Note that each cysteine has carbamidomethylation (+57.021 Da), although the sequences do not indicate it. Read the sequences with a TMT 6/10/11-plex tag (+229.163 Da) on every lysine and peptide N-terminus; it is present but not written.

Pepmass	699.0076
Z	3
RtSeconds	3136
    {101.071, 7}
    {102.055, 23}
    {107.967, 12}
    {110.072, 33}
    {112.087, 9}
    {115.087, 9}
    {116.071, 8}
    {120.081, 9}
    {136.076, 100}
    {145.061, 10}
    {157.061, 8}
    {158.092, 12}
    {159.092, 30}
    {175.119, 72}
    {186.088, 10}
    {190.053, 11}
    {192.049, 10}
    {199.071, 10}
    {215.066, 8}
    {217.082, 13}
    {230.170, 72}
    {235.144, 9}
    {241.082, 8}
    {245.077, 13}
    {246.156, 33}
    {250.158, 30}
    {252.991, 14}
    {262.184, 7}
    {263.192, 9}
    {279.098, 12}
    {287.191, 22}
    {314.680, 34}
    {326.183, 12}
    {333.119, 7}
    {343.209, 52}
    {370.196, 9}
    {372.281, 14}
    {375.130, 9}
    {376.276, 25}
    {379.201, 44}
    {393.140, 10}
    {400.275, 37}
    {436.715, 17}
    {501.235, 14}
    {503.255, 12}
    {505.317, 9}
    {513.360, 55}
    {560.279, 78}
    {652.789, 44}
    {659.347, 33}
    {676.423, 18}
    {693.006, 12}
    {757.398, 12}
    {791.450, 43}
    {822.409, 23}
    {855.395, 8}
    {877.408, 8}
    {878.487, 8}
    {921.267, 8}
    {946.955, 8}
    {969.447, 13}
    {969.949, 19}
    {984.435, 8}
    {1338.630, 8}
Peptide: GLLYDSSEEDEERPAR
Confidence: almost certain, 99%
Close rivals: none found
Modified residues: only the fixed ones
Formula: C85[13C]4H140N23[15N]O34
Mass error: -2.8 ppm
Share of listed intensity explained: 65%
Cleavages seen: 14 of 15
Protein match: DNA replication licensing factor MCM2 (Mcm2, P97310)
Protein positions: 134-149
Organism: Mus musculus
Observed mass: 2094.001 Da
Residues whose order the peaks leave open: S7-E8
Assignments: 102.055 [imm(E)], 112.087 [imm(R-NH3)], 136.076 [imm(Y)], 158.092 [y1-NH3], 175.119 [y1], 199.071 [SE-H2O internal], 217.082 [SE internal], 230.170 [tag ion], 245.077 [ED internal], 246.156 [y2], 250.158 [y4(2+)], 279.098 [YD internal], 287.191 [b1], 314.680 [y5(2+)], 326.183 [y3-NH3], 343.209 [y3], 370.196 [y6-H2O(2+)], 372.281 [a2], 379.201 [y6(2+)], 400.275 [b2], 436.715 [y7(2+)], 501.235 [y8(2+)], 513.360 [b3], 652.789 [y11(2+)], 676.423 [b4], 693.006 [prec-H2O(3+)], 757.398 [y6], 791.450 [b5], 855.395 [y7-NH3], 878.487 [b6], 984.435 [y8-NH3], 1338.630 [b10]

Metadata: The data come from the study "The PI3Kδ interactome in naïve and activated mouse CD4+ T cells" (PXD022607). The sample material stems from Mus musculus. Conditions of this sample: material: CD4+ T cell blasts; extract: streptavidin affinity purification; mixed: p110δ-AviTag vs control pull-down, unstimulated vs TCR-stimulated. The sample was digested using trypsin. The fragmentation method was HCD, and the measurements were made on Q Exactive Plus.